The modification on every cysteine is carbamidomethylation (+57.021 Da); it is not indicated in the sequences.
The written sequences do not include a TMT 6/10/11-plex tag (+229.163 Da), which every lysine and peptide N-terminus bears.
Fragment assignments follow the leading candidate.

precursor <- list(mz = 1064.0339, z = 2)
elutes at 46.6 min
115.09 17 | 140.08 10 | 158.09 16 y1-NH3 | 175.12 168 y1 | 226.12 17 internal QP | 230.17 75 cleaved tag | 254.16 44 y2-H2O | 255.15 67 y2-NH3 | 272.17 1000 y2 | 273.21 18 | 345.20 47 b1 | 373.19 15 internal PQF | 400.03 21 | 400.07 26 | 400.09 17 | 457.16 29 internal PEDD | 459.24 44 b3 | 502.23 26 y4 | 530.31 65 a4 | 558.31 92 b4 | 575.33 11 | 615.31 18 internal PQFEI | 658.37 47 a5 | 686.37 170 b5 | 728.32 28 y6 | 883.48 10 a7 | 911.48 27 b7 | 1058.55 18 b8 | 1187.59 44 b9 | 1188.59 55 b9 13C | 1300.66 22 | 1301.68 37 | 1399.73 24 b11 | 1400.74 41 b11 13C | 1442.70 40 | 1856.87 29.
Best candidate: DGGVQPQFEIVPEDDPR [99%]
Intensity explained: 90%; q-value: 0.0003

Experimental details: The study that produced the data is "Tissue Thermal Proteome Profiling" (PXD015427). The sample was taken from Rattus norvegicus. The sample was digested using trypsin. These are HCD spectra acquired on Q Exactive.